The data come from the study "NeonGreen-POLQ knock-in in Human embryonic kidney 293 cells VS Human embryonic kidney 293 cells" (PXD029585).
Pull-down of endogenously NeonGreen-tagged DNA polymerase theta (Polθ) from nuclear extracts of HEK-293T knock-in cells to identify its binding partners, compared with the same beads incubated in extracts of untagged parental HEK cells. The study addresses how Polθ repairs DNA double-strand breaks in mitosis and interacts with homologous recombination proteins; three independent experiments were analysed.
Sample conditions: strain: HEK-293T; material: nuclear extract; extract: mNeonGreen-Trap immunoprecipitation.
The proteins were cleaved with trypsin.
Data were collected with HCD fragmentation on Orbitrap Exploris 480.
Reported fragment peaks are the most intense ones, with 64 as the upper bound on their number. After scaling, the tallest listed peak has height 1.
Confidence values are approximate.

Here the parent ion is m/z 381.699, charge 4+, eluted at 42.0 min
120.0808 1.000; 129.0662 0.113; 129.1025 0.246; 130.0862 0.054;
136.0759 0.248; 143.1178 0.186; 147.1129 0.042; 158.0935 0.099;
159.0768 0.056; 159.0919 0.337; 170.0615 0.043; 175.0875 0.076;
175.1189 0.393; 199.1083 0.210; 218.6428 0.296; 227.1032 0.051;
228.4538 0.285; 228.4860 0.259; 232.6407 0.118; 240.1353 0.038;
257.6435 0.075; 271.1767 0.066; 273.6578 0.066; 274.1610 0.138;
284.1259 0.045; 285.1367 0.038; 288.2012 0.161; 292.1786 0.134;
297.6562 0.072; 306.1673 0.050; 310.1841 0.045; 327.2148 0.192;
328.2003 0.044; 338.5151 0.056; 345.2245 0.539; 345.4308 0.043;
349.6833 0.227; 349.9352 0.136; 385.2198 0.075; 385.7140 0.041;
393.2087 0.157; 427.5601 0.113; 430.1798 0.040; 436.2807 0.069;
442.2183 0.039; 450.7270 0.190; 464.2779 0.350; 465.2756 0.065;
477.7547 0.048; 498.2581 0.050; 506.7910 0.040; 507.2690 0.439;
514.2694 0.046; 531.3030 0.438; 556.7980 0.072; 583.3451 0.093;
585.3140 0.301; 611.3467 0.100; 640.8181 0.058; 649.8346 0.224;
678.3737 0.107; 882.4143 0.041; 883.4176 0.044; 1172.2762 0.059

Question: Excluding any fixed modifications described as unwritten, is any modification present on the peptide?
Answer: No reportable modification.

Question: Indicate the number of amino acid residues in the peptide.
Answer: Peptide length = 14 residues.

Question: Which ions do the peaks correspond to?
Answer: y8++ = 507.2690 | y1 = 175.1189 | y10++ = 585.3140 | y12++++ = 349.6833 | y11++ = 649.8346 | y7++ = 450.7270 | y2 = 288.2012 | y12++++ isotope = 349.9352 | b2 = 129.0662 | y1-NH3 = 158.0935 | internal-IDR = 385.2198 | y9++ = 556.7980 | y2-NH3 = 271.1767 | y8+++ = 338.5151 | internal-PEG = 284.1259 | y7-NH3 = 883.4176 | y7-NH3++ = 442.2183

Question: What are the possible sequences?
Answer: GAPEGVIDRCTHIR
Confidence: high
Apparently also in the isolation window: GLRHFWGLR, 3+, precursor 381.22. Ions: b3 = 327.2148 | y3 = 345.2245 | y4 = 531.3030 | y5 = 678.3737